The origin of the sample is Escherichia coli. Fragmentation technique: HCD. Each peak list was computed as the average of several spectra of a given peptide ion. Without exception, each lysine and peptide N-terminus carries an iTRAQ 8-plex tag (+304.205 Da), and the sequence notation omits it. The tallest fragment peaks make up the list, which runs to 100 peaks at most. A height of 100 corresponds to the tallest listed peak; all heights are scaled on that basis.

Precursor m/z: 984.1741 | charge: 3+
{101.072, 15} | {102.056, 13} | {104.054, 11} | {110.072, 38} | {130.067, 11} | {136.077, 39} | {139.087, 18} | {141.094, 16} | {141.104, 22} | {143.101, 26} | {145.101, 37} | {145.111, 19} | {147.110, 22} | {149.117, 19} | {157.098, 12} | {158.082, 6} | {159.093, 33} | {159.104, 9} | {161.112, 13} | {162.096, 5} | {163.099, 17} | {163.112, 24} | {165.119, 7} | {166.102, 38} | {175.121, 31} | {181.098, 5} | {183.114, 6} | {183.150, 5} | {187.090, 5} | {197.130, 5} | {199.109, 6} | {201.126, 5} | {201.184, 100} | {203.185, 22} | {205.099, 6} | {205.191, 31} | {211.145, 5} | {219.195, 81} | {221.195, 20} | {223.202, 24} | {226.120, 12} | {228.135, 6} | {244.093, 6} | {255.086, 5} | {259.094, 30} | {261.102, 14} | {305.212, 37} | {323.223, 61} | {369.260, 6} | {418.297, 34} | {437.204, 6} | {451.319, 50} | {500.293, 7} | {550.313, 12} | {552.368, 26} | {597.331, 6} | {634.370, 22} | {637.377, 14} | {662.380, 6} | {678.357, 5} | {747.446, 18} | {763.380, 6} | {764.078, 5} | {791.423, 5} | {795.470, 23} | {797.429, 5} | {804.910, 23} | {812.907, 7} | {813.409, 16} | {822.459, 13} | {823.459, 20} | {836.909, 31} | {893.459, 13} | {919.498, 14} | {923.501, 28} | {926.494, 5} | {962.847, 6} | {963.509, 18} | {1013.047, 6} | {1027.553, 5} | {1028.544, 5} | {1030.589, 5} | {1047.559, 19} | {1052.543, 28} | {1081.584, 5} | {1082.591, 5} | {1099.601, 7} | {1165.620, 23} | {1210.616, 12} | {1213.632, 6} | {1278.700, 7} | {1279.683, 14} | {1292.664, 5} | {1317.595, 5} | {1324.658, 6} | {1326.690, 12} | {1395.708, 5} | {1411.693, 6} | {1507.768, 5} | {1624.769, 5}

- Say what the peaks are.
  451.319 is y1 +K, 552.368 is y2 +T, 795.470 is y4 +GW, 926.494 is y5 +M, 1027.553 is y6 +T, 1213.632 is y8 +DA, 1326.690 is y9 +L, 418.297 is b1 +L, 634.370 is b3 +SE, 747.446 is b4 +L, 919.498 is b6 +GN(deam), 1047.559 is b7 +Q, 1210.616 is b8 +Y, 1411.693 is b10 +SN, 1624.769 is b12 +NV, 1081.584 is y7-NH3, 1279.683 is b9-H2O, 1507.768 is b11-H2O, 101.072 is immonium Q, 102.056 is immonium E, 104.054 is immonium M, 136.077 is immonium Y, 159.093 is immonium W, 305.212 is tag ion, 1028.544 is y6 iso1, 1082.591 is y7-NH3 iso1

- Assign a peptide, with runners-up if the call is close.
  LSELGN(deam)QYSNNVLDATMGWTK (prob. 99%)